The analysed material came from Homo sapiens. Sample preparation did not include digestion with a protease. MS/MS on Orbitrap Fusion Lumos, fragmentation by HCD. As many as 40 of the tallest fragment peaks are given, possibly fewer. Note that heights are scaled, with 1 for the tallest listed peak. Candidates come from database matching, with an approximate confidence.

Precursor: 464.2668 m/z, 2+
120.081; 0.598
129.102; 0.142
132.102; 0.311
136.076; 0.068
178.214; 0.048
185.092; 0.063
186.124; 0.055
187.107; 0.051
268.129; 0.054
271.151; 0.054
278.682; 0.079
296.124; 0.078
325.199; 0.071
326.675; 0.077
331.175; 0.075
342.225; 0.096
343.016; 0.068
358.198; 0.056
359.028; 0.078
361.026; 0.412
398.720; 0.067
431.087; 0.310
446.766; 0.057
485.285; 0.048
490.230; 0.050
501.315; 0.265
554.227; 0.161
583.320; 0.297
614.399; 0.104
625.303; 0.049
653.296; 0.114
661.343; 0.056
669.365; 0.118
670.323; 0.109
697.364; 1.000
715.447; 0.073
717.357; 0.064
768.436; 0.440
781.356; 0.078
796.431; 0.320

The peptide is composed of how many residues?
Residue count: 8.

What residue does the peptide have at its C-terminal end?
L/I, leucine or isoleucine.

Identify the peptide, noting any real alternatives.
(pyro)-QTTLRNVL
Chance of being right: 0.99

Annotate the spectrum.
132.102: y1+, 185.092: a2+, 271.151: internal-RN, 296.124: b3-H2O+, 398.720: b7++, 485.285: internal-TLRN, 501.315: y4+, 583.320: b5+, 614.399: y5+, 669.365: a6+, 697.364: b6+, 715.447: y6+, 768.436: a7+, 796.431: b7+

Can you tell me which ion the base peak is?
What appears at m/z 697.364 is b6+, namely the first 6 residues (QTTLRN), charge 1+.